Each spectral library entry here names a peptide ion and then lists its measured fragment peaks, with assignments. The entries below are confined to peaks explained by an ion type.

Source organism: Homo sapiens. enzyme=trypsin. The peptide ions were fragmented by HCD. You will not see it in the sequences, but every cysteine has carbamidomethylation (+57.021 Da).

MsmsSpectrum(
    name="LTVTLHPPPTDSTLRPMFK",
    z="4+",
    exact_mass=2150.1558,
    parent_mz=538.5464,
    mz=[110.072, 120.081, 129.103, 130.086, 147.113, 173.128, 183.113, 187.144, 195.112, 197.129, 201.124, 215.139, 223.154, 235.119, 251.150, 284.160, 294.181, 296.196, 302.171, 352.198, 397.242, 451.265, 463.912, 490.275, 496.264, 508.240, 522.272, 541.944, 646.352, 646.836, 680.034, 686.360, 686.851, 695.365, 734.883, 743.891, 791.448, 803.913, 812.420, 892.502, 979.533, 1094.559, 1195.626, 1292.667, 1389.714],
    intensity=[46, 8, 9, 8, 10, 19, 5, 36, 7, 8, 9, 22, 5, 9, 4, 5, 6, 4, 6, 14, 4, 13, 6, 14, 8, 8, 5, 11, 12, 18, 13, 7, 6, 79, 8, 100, 5, 4, 7, 4, 7, 4, 6, 17, 6],
    assignment=["imm H", "imm F", "y1-H2O", "y1-NH3", "y1", "int TV-CO", "int TV-H2O", "a2", "int PP", "b2-H2O", "int TV", "b2", "int LH-CO", "int HP", "int LH", "int TVT-H2O", "y2", "b3-H2O", "int TVT", "int TLH", "b4-H2O", "int VTLH", "y12+++", "y8++", "y13+++", "int PPPTD", "y4", "y14+++", "y17+++", "y11++", "y18+++", "y12-H2O++", "y12-NH3++", "y12++", "y13-H2O++", "y13++", "y6", "y14-NH3++", "y14++", "y7", "y8", "y9", "y10", "y11", "y12"]
)
Posterior probability: 99%

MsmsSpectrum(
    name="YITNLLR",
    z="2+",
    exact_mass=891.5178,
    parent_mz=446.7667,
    mz=[136.076, 175.119, 216.098, 249.160, 271.177, 277.155, 288.204, 311.172, 329.181, 356.229, 384.259, 401.287, 437.757, 442.269, 498.303, 515.331, 598.367, 599.355, 616.378, 711.448, 729.463],
    intensity=[74, 12, 4, 61, 3, 8, 4, 1, 4, 2, 1, 3, 1, 2, 3, 11, 2, 4, 100, 2, 15],
    assignment=["imm Y", "y1", "int TN", "a2", "y2-NH3", "b2", "y2", "int ITN-H2O", "int ITN", "y6-H2O++", "y3-NH3", "y3", "prec-H2O++", "int ITNL", "y4-NH3", "y4", "y5-H2O", "y5-NH3", "y5", "y6-H2O", "y6"]
)
Posterior probability: 99%

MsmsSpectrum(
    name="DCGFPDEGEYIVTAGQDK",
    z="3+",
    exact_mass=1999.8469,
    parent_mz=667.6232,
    mz=[102.056, 120.081, 129.103, 130.087, 136.076, 147.113, 173.129, 185.165, 201.123, 213.087, 213.160, 262.140, 276.064, 333.086, 342.130, 447.218, 452.160, 480.157, 518.258, 528.195, 619.306, 691.258, 718.373, 831.458, 994.524, 1007.332, 1170.404],
    intensity=[20, 43, 26, 16, 100, 39, 15, 18, 20, 15, 10, 14, 18, 33, 17, 40, 19, 15, 38, 26, 82, 14, 89, 26, 16, 23, 18],
    assignment=["imm E", "imm F", "y1-H2O", "y1-NH3", "imm Y", "y1", "int VT-CO", "int IV-CO", "int VT", "int PD", "int IV", "y2", "b2", "b3", "int PDE", "y4", "a4", "b4", "y5", "int PDEGE", "y6", "int PDEGEY", "y7", "y8", "y9", "b9", "b10"]
)
Posterior probability: 99%

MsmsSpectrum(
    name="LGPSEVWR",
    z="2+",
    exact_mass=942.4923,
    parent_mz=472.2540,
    mz=[102.056, 127.087, 143.118, 155.081, 157.098, 171.113, 175.119, 185.092, 199.072, 217.082, 329.669, 344.171, 361.201, 378.194, 387.201, 406.706, 415.711, 460.267, 589.310, 658.325, 676.341, 773.394, 830.416],
    intensity=[3, 12, 7, 9, 11, 11, 18, 10, 2, 3, 7, 6, 14, 5, 100, 5, 11, 21, 32, 6, 88, 33, 63],
    assignment=["imm E", "int GP-CO", "a2", "int GP", "int PS-CO", "b2", "y1", "int PS", "int SE-H2O", "int SE", "y5-H2O++", "y2-NH3", "y2", "y6-H2O++", "y6++", "y7-H2O++", "y7++", "y3", "y4", "y5-H2O", "y5", "y6", "y7"]
)
Posterior probability: 99%

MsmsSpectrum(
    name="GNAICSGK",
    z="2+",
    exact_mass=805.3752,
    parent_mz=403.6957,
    mz=[129.103, 130.086, 144.077, 147.113, 155.046, 172.072, 186.124, 204.136, 226.083, 243.109, 291.166, 433.187, 451.198, 564.284, 635.319],
    intensity=[34, 9, 5, 31, 22, 53, 13, 100, 6, 23, 22, 7, 99, 36, 44],
    assignment=["y1-H2O", "y1-NH3", "a2", "y1", "b2-NH3", "b2", "y2-H2O", "y2", "b3-NH3", "b3", "y3", "y4-H2O", "y4", "y5", "y6"]
)
Posterior probability: 99%

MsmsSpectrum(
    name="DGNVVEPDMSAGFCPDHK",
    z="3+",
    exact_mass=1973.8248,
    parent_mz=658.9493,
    mz=[102.056, 104.054, 110.072, 120.081, 129.103, 147.113, 173.056, 269.088, 284.171, 287.099, 358.172, 386.168, 496.253, 656.281, 681.285, 736.801, 826.366, 860.373, 931.411, 1018.448, 1361.569],
    intensity=[57, 14, 21, 21, 18, 20, 28, 21, 32, 100, 24, 24, 30, 17, 70, 26, 15, 41, 27, 33, 16],
    assignment=["imm E", "imm M", "imm H", "imm F", "y1-H2O", "y1", "b2", "b3-H2O", "y2", "b3", "a4", "b4", "y4", "y5", "y12++", "y13-H2O++", "b8", "y7", "y8", "y9", "y12"]
)
Posterior probability: 99%